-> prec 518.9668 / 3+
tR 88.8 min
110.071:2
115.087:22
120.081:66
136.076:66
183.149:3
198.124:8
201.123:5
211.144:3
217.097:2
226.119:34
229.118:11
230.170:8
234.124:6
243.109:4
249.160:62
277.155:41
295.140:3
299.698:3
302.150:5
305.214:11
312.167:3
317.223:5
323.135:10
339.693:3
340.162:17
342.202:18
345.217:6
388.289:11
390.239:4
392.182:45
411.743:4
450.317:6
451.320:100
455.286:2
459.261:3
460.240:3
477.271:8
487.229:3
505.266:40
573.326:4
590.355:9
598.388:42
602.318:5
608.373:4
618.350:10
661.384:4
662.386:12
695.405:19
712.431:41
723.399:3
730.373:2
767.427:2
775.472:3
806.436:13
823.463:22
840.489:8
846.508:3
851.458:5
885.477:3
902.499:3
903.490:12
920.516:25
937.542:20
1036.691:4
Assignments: Imm-F at 120.08, Imm-Y at 136.08, int(LP-CO) at 183.15, int(PQ-CO) at 198.12, int(LD-CO) at 201.12, int(LP) at 211.14, int(PQ) at 226.12, int(LD) at 229.12, int(QN) at 243.11, a2 at 249.16, b2 at 277.16, y2²⁺ at 299.70, intact tag at 305.21, int(PQN) at 340.16, int(LDL) at 342.20, b3 at 390.24, int(YLD) at 392.18, y1 at 451.32, a4 at 477.27, int(PQNF) at 487.23, b4 at 505.27, a5 at 590.36, y2 at 598.39, b5 at 618.35, y3-NH3 at 695.41, y3 at 712.43, y4-NH3 at 823.46, y4 at 840.49, y5-NH3 at 920.52, y5 at 937.54
Top candidate: IYLDLPQNFK[TMTpro] (prob. 99%)
Modified residues: a TMTpro tag on K10; Explained intensity: 80%; Bonds covered: 8 of 9; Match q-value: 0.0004; Species: Rattus norvegicus; Measured neutral mass: 1553.879 Da

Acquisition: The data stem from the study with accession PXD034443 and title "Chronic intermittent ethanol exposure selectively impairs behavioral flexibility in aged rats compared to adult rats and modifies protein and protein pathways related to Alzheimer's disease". The sample analysed here came from Rattus norvegicus. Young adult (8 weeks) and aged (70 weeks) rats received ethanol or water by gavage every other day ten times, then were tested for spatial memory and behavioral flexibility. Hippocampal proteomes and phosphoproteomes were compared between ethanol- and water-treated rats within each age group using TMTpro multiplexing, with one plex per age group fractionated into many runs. Conditions of this sample: material: hippocampus; time: young adult (8 weeks old at start); tmt mix: ethanol gavage and water gavage rats; fraction: 6. Proteins were cut into peptides with trypsin. Instrument for these spectra: Q Exactive HF.